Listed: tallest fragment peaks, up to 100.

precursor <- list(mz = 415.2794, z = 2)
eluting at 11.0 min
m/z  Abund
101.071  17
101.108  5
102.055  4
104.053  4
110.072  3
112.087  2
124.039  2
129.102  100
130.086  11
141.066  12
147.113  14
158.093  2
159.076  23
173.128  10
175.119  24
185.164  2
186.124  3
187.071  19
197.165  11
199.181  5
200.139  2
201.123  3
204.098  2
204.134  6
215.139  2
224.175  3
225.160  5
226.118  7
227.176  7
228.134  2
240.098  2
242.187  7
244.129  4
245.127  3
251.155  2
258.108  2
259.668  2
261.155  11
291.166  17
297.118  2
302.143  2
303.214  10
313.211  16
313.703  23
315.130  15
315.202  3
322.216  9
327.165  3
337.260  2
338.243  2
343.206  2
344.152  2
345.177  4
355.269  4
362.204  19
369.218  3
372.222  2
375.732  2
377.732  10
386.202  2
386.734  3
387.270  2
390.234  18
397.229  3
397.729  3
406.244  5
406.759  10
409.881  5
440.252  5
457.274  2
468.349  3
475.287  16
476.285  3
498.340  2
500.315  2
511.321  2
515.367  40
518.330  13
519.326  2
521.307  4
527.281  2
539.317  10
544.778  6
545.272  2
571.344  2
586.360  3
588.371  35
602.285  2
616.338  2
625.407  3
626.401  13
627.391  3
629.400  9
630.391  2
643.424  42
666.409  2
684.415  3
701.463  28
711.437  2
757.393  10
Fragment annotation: {"147.113": "y1 +K", "261.155": "y2 +N", "362.204": "y3 +T", "475.287": "y4 +L", "588.371": "y5 +I", "701.463": "y6 +L", "242.187": "b2 +KL", "355.269": "b3 +I", "468.349": "b4 +L", "129.102": "y1-H2O", "130.086": "y1-NH3", "244.129": "y2-NH3", "345.177": "y3-NH3", "457.274": "y4-H2O", "571.344": "y5-NH3", "224.175": "b2-H2O", "225.160": "b2-NH3", "337.260": "b3-H2O", "338.243": "b3-NH3", "101.108": "a1"}
Candidate: KLILTNK
Chance of being right: 99%
Modifications: none
Error: +1.2 ppm
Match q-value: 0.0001
Residues the ladder does not order: none

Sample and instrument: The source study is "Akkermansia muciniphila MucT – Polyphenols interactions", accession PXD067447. Source species: Akkermansia muciniphila ATCC BAA-835. The sample: strain: MucT (ATCC BAA-835); material: cells; medium: basal medium; treatment: vehicle control; time: 21 h. Enzyme used for proteolysis: trypsin. Instrument and fragmentation method: Orbitrap Exploris 480, HCD.